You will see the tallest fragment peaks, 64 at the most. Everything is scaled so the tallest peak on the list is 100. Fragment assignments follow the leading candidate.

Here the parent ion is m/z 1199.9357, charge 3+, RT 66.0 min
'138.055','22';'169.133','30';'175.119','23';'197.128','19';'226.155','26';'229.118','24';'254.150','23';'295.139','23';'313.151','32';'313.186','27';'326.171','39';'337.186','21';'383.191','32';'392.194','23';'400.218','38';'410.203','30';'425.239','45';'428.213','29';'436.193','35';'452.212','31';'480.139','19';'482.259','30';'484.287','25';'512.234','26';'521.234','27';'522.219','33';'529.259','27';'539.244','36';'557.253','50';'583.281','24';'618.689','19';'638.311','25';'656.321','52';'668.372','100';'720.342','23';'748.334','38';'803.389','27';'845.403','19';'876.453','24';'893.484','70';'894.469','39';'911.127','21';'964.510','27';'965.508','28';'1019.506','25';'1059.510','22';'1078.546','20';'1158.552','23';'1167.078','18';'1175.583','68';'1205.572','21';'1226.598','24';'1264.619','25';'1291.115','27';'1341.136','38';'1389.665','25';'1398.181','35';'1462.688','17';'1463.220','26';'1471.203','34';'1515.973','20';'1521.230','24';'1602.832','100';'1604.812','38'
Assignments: y14+ = 1602.832, y6+ = 668.372, y8+ = 893.484, y21++ = 1175.583, b7+ = 656.321, b6+ = 557.253, int. PVEV = 425.239, y6-NH3++ = 326.171, y24++ = 1341.136, a5+ = 400.218, b6-H2O+ = 539.244, int. PNSH = 436.193, y26++ = 1471.203, int. PSQ = 313.151, int. GPVE = 383.191, int. PV-CO = 169.133, b5-H2O+ = 410.203, b5+ = 428.213, y9+ 13C = 965.508, a6+ = 529.259, b8+ = 803.389, y9+ = 964.510, y4+ = 484.287, y18++ = 1019.506, b7-H2O+ = 638.311, y11+ = 1264.619, int. VE = 229.118, y8-NH3+ = 876.453, b22-NH3++ = 1158.552, int. PSQ-H2O = 295.139, int. GPV = 254.150, y10+ = 1078.546, int. PV = 197.128, b22++ = 1167.078, y26-NH3++ = 1462.688
First choice: SSGPVEVFITETPSQPNSHPIQWNAPQPSHISK isolated at M+1
Conf.: 90%
Modified residues: none
Monoisotopic mass: 3595.7696 Da
Matched intensity: 63%
Cleavages seen: 14 of 32
From protein: Fibronectin (FN1, P02751)
Position in protein: 608-640
Species: Homo sapiens
Precursor neutral mass: 3596.785 Da (M+1 peak)
Stretches of unproven order: S1-V5, T10-T12, P13-Q15, P16-H19, P20-Q22, P26-Q27, P28-S29, H30-K33

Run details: Sample origin: Homo sapiens. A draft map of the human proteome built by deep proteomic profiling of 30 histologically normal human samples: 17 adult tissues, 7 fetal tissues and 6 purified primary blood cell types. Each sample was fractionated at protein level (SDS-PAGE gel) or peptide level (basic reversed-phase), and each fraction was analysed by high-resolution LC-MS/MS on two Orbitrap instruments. Recorded for this sample: clinical group: histologically normal; time: adult; material: urinary bladder; extract: basic reversed-phase peptide fractionation; method: basic reversed-phase fractionation, LTQ Orbitrap Elite; fraction: 17. Fragmentation = HCD.